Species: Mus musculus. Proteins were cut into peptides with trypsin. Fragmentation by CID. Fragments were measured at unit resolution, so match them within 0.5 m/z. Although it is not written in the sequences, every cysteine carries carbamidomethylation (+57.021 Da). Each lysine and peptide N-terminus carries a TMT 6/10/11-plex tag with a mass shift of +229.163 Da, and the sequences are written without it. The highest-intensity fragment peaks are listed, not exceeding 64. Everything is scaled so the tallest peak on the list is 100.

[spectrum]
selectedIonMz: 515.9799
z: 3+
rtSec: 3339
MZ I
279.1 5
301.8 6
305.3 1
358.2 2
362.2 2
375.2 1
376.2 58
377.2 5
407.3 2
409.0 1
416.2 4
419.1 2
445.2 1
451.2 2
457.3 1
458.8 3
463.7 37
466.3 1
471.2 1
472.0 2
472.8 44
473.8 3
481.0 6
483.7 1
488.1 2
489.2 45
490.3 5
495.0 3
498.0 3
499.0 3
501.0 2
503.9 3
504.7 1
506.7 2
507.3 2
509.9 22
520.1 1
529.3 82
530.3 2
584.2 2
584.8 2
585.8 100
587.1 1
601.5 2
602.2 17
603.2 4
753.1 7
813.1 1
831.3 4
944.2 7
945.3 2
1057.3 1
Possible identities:
#1 EQDQTLLLK - secure
Explained intensity: 83% | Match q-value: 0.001 | Observed mass: 1544.918 Da | Order taken from the database: E1-T5
Marked peaks:
* 376.2 = y_1
* 377.2 = y_1 13C
* 416.2 = b_5²⁺
* 463.7 = b_6-H2O²⁺ or y_6-H2O²⁺
* 472.8 = y_6²⁺ or b_6²⁺
* 489.2 = y_2
* 490.3 = y_2 13C
* 509.9 = prec-H2O³⁺
* 529.3 = b_7²⁺
* 585.8 = b_8²⁺
* 602.2 = y_3 or b_3
* 831.3 = b_5
* 944.2 = b_6
* 945.3 = b_6 13C